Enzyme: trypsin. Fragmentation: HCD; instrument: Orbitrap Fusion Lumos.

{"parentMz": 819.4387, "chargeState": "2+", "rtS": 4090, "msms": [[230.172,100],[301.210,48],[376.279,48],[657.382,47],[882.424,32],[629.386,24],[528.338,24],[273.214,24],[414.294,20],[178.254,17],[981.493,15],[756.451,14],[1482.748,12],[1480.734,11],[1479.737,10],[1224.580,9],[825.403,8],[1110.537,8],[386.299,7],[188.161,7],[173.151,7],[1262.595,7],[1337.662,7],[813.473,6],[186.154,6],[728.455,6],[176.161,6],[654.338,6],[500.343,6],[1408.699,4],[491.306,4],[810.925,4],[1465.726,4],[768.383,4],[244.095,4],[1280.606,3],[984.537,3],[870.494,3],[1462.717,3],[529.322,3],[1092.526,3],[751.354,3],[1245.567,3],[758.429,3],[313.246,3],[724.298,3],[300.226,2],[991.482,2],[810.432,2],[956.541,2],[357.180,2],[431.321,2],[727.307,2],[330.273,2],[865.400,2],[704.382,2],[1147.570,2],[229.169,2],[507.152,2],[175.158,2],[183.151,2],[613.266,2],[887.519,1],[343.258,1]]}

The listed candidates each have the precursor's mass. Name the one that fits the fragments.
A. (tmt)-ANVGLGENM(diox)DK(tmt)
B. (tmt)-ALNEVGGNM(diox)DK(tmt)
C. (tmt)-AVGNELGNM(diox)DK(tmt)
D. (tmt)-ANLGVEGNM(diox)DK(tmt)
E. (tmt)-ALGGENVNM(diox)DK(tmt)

B, which is (tmt)-ALNEVGGNM(diox)DK(tmt).

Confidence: 90%
Matched peaks: cleaved tag = 230.17, b1 = 301.21, y1 = 376.28, b4 = 657.38, y6 = 882.42, a4 = 629.39, b3 = 528.34, a1 = 273.21, b2 = 414.29, y7 = 981.49, b5 = 756.45, y9 = 1224.58, y5 = 825.40, y8 = 1110.54, a2 = 386.30, b10 = 1262.60, y10 = 1337.66, b6 = 813.47, a5 = 728.46, y3 = 654.34, a3 = 500.34, y2 = 491.31, precursor-NH3 2+ = 810.93, y4 = 768.38, NE internal = 244.10, b8 = 984.54, b7 = 870.49, y8-H2O = 1092.53, y4-NH3 = 751.35, b10-NH3 = 1245.57, precursor-H2O 2+ = 810.43, a8 = 956.54, LNE internal = 357.18, y6-NH3 = 865.40, b9 = 1147.57